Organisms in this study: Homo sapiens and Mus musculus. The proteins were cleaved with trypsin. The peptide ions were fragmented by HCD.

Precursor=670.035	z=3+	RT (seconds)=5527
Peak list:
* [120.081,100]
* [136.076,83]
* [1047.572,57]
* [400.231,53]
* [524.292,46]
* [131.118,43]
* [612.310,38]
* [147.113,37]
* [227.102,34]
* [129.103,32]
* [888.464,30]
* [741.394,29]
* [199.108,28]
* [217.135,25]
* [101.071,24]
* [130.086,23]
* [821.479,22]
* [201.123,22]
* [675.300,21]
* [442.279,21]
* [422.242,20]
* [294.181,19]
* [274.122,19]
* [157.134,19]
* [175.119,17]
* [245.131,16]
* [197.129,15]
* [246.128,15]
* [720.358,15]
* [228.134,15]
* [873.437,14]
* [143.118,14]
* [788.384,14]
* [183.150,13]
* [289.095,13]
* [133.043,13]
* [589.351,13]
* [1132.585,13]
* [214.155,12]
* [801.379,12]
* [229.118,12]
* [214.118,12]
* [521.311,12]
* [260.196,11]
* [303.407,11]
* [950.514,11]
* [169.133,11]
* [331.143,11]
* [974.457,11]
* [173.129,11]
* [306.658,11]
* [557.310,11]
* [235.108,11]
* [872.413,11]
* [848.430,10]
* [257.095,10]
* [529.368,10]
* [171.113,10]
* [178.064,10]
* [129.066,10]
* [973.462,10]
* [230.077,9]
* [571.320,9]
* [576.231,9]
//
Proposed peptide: QMALIYAGIPEYEGVIIK, very high
Modifications: none | Explained intensity: 32% | Backbone bonds with an ion: 9 of 17 | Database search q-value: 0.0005 | Taxon: Mus musculus | Measured neutral mass: 2007.083 Da
Peak identities: Y immonium (136.076); y9 (1047.572); y9 2+ (524.292); y1 (147.113); y1-H2O (129.103); a1 (101.071); y1-NH3 (130.086); y7 (821.479); PEYEGV internal (675.300); y2 (260.196); y8 (950.514); b3 (331.143); b5 (557.310); b8 (848.430); y5 (529.368); PEYEG internal (576.231)